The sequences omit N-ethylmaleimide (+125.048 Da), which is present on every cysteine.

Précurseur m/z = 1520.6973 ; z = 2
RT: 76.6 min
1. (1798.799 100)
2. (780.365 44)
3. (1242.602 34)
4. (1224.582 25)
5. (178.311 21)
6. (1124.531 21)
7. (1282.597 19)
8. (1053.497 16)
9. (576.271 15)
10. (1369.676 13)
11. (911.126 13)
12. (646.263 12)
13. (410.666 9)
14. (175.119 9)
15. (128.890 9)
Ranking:
1. GDDASSIVNGLGGVPGSGMSSAASSVGFSQADR	0.90
PTMs: none; Precursor error: -1.3 ppm; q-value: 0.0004
Fragment ions: y19 1798.799; y7 780.365; b14 1242.602; b14-18 1224.582; y11 1124.531; y13 1282.597; y10 1053.497; y5 576.271; b7 646.263; y1 175.119

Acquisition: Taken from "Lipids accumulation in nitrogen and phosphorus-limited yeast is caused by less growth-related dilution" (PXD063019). Organisms in this study: Yarrowia lipolytica and Rhodotorula toruloides. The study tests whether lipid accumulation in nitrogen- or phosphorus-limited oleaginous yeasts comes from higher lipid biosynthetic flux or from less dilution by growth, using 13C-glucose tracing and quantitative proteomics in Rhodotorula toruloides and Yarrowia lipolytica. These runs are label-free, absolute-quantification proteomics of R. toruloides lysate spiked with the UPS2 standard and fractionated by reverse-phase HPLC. Sample conditions: strain: IFO0880; material: cells; method: label-free data-dependent acquisition, Orbitrap Fusion Lumos. Proteolytic enzyme: trypsin. Fragmented using HCD.